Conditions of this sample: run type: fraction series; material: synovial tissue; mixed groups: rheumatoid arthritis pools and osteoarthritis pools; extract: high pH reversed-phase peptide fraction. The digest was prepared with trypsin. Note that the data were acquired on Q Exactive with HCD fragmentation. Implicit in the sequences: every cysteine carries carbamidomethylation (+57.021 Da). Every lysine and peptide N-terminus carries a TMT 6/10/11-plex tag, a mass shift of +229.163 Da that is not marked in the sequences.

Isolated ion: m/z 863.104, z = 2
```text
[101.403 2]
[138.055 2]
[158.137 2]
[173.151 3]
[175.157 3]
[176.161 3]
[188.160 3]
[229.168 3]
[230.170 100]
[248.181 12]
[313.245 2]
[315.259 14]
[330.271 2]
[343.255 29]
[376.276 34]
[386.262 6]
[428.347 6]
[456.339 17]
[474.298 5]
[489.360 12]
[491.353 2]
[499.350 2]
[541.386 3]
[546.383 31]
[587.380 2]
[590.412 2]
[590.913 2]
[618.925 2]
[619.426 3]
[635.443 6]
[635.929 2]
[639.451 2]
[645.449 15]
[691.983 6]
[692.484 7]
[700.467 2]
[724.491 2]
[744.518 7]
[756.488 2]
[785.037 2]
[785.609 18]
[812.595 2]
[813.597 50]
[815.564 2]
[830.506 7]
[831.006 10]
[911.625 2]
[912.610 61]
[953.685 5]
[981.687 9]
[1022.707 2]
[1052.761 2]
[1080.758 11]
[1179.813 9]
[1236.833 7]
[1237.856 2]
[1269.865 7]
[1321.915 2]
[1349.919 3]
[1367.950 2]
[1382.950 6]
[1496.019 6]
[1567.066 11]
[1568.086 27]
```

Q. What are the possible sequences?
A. LLKPAVVGIK (0.99)

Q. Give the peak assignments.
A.
m/z 230.17: cleaved tag
m/z 315.26: a1
m/z 343.26: b1
m/z 376.28: y1
m/z 428.35: a2
m/z 456.34: b2
m/z 489.36: y2
m/z 491.35: b5 2+
m/z 546.38: y3
m/z 590.41: b7 2+
m/z 590.91: b7 2+ isotope
m/z 618.93: b8 2+
m/z 619.43: b8 2+ isotope
m/z 635.44: y8 2+
m/z 645.45: y4
m/z 691.98: y9 2+
m/z 692.48: y9 2+ isotope
m/z 744.52: y5
m/z 785.61: a3
m/z 813.60: b3
m/z 815.56: y6
m/z 912.61: y7
m/z 981.69: b5
m/z 1052.76: a6
m/z 1080.76: b6
m/z 1179.81: b7
m/z 1236.83: b8
m/z 1269.87: y8
m/z 1349.92: b9
m/z 1382.95: y9

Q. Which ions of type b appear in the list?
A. b1, b2, b3, b5, b6, b7, b8 and b9.

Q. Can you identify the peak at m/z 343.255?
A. The identity of the m/z 343.255 peak is b1: the first residue (L), charge 1+.

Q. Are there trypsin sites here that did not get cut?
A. No site was missed.

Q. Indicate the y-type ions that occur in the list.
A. y1, y2, y3, y4, y5, y6, y7, y8 and y9.